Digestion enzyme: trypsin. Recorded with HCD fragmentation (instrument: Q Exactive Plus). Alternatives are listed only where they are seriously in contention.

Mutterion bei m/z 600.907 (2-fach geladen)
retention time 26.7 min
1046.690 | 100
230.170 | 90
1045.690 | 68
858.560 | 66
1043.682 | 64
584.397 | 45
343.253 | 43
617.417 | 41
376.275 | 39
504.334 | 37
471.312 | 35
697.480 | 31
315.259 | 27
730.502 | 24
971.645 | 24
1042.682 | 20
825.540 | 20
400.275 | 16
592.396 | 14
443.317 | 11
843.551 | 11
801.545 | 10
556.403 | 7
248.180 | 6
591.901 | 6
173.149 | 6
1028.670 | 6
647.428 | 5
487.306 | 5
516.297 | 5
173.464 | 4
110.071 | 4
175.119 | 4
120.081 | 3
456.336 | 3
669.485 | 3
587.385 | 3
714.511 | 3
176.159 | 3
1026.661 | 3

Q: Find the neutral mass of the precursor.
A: 1199.799 Da, obtained as 2 × (m/z − 1.00728).

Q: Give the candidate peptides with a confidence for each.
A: [+229.1629]-LGALLQK[+229.1629]
Confidence in the match: 99%

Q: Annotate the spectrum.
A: 376.275 -> y1, 504.334 -> y2, 617.417 -> y3, 730.502 -> y4, 801.545 -> y5, 858.560 -> y6, 343.253 -> b1, 400.275 -> b2, 471.312 -> b3, 584.397 -> b4, 697.480 -> b5, 825.540 -> b6, 487.306 -> y2-NH3, 315.259 -> a1, 443.317 -> a3, 556.403 -> a4, 669.485 -> a5, 591.901 -> p-H2O²⁺, 592.396 -> p-NH3²⁺, 230.170 -> tag ion

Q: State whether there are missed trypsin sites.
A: No site was missed.